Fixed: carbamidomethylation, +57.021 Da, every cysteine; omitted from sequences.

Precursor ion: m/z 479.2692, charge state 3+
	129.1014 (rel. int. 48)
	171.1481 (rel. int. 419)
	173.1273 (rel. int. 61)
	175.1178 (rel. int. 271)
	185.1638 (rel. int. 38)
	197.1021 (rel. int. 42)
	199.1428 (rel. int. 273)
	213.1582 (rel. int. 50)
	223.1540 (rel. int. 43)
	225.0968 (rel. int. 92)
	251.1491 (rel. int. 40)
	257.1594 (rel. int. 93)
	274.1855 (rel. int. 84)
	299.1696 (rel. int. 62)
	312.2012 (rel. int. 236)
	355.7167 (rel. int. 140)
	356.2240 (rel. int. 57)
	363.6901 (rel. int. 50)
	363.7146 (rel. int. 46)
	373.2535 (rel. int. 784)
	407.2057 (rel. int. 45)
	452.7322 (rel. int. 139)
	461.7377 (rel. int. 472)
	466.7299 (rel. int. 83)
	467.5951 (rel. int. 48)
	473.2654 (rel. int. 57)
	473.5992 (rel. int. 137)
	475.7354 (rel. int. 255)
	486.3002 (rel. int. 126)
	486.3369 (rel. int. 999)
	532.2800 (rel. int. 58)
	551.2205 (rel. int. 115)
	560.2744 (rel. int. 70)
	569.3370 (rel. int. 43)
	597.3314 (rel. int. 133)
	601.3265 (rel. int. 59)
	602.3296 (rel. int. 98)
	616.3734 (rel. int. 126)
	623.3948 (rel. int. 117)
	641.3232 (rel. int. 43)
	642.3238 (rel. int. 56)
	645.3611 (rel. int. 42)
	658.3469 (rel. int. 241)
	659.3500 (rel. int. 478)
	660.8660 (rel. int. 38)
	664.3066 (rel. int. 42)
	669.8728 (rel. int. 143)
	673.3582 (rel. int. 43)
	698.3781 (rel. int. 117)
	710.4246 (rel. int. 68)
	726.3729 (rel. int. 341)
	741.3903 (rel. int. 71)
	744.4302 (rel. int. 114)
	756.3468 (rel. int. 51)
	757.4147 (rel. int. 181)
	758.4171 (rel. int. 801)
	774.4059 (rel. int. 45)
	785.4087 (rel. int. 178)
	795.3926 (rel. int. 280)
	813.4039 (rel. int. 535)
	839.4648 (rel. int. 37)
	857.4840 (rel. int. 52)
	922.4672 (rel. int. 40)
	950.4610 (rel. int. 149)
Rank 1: PTRLEESHIVVR
How sure: 99%
Chemical formula: C62H106N20O19 | Error: -5.9 ppm | Matched intensity: 63% | Cleavages seen: 8 of 11 | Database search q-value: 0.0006 | Residues the ladder does not order: T2-E5
Peak identities:
  171.15 internal-VV-28
  175.12 y1
  185.16 internal-IV-28
  197.10 internal-SH-28
  199.14 internal-VV
  213.16 internal-IV
  223.15 internal-HI-28
  225.10 internal-SH
  251.15 internal-HI
  257.16 y2-17
  274.19 y2
  299.17 b5^2
  312.20 y5^2
  355.72 y6^2
  356.22 y3-17
  363.69 b6^2
  373.25 y3
  407.21 b7^2
  466.73 b8-18^2
  473.27 prec-18^3
  475.74 b8^2
  486.34 y4
  532.28 b9^2
  569.34 a5
  597.33 b5
  623.39 y5
  660.87 y11-18^2
  669.87 y11^2
  698.38 a6
  710.42 y6
  726.37 b6
  785.41 a7
  795.39 b7-18
  813.40 b7
  839.46 y7
  922.47 a8
  950.46 b8

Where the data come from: Proteolysis: trypsin. For these measurements the instrument was Orbitrap Fusion Lumos and fragmentation was done by HCD.